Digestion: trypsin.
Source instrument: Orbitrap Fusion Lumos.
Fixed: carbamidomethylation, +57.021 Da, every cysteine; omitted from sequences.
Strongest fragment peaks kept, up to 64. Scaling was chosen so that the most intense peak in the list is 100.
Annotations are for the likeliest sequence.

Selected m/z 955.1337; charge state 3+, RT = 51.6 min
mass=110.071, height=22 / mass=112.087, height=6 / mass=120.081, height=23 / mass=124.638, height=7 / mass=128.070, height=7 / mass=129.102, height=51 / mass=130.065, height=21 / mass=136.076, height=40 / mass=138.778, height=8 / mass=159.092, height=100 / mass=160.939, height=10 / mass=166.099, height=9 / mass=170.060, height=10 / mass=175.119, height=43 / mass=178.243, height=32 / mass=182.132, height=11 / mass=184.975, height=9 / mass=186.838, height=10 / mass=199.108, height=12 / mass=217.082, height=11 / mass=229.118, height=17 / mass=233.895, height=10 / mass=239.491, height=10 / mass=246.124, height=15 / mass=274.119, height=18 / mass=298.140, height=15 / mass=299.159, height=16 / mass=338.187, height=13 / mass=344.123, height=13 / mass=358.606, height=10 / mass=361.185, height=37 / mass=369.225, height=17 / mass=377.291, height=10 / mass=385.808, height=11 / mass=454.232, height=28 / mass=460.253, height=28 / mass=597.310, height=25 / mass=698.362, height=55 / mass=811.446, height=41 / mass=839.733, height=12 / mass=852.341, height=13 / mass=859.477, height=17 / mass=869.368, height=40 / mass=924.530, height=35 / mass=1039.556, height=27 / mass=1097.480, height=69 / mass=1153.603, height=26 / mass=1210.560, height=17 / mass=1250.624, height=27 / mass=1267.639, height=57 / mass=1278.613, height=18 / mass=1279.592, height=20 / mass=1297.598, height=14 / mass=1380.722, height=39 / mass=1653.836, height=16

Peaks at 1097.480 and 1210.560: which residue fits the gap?
Subtraction gives 113.080, which matches the residue mass of leucine or isoleucine (L/I) (113.084).

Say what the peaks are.
110.071  H immonium
112.087  R-NH3 immonium
159.092  W immonium
175.119  y1
229.118  DI internal
246.124  SW-CO internal
274.119  SW internal
299.159  y5^2
344.123  NND internal
361.185  y3
454.232  b4
460.253  y4
597.310  y5
698.362  y6
811.446  y7
852.341  b8-NH3
869.368  b8
924.530  y8
1039.556  y9
1097.480  b10
1153.603  y10
1210.560  b11
1250.624  y11-NH3
1267.639  y11
1278.613  b23-H2O^2
1279.592  b12-H2O
1297.598  b12
1380.722  y12
1653.836  y14

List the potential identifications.
[Gln->pyro-Glu]-QVKDENGDIDISWINNDLITHVADR
Confidence in the match: 0.99

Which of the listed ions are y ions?
y1, y3, y4, y5, y6, y7, y8, y9, y10, y11, y12 and y14.

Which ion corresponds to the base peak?
Assignment for m/z 159.092: W immonium, i.e. the immonium ion of tryptophan.